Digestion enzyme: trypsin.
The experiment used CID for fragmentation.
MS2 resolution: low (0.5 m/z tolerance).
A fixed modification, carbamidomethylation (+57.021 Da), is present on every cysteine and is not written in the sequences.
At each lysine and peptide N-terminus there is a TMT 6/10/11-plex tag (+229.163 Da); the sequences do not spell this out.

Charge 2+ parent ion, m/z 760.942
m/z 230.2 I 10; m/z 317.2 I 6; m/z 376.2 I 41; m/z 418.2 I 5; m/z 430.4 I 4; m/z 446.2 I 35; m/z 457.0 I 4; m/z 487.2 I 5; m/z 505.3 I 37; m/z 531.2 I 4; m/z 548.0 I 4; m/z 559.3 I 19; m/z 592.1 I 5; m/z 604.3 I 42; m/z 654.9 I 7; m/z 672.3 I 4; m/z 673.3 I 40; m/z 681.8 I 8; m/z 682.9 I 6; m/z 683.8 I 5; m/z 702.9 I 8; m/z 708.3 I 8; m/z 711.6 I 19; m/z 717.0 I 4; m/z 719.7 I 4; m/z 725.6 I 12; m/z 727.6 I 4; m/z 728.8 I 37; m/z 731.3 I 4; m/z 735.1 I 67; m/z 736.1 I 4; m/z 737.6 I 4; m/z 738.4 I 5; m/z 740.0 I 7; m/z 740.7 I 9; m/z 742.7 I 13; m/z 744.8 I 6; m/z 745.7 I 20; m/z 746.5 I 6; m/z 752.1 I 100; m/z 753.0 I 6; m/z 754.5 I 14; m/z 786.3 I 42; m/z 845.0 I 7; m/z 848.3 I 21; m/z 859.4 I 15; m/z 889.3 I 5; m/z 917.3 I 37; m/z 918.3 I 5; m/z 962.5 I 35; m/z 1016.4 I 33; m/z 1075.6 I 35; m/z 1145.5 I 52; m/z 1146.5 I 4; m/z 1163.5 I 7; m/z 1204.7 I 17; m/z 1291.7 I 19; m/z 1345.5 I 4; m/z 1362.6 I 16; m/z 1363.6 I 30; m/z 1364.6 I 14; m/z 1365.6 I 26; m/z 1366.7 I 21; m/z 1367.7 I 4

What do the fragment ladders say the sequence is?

For the precursor at m/z 760.942 in charge state 2+, the neutral mass is 1519.869 Da.

We read the y series from the C-terminus, starting from water plus a proton (19.018):
y1 376.2: +357.2 = K(+229.16)
y2 505.3: +129.1 = E
y3 604.3: +99.0 = V
y5 848.3: +244.0 = a gap consistent with D + E, or F + P, or L/I + M, or M(+15.99) + P
y6 962.5: +114.2 = N
y7 1075.6: +113.1 = L/I
y8 1204.7: +129.1 = E
Mass difference, last y ion to MH+: 316.2 = S with the terminal +229.16

Stepping through the b ions from the N-terminus, beginning from a proton (1.007):
b1 317.2: +316.2 = S with the terminal +229.16
b2 446.2: +129.0 = E
b3 559.3: +113.1 = L/I
b4 673.3: +114.0 = N
b5 786.3: +113.0 = L/I
b6 917.3: +131.0 = M
b7 1016.4: +99.1 = V
b8 1145.5: +129.1 = E
Last b -> MH+ - H2O (whole peptide): 357.4 = K(+229.16)

matched_peptide = SELNLMVEK; calculated_mass = 1519.869 Da. Telling L from I takes more than these masses.

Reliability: very high, 99%
Explained peaks: 317.2 b(1); 376.2 y(1); 418.2 a(2); 446.2 b(2); 487.2 y(2)-H2O; 505.3 y(2); 531.2 a(3); 559.3 b(3); 604.3 y(3); 673.3 b(4); 752.1 prec-H2O^2; 786.3 b(5); 848.3 y(5); 889.3 a(6); 917.3 b(6); 918.3 b(6) 13C; 962.5 y(6); 1016.4 b(7); 1075.6 y(7); 1145.5 b(8); 1146.5 b(8) 13C; 1204.7 y(8)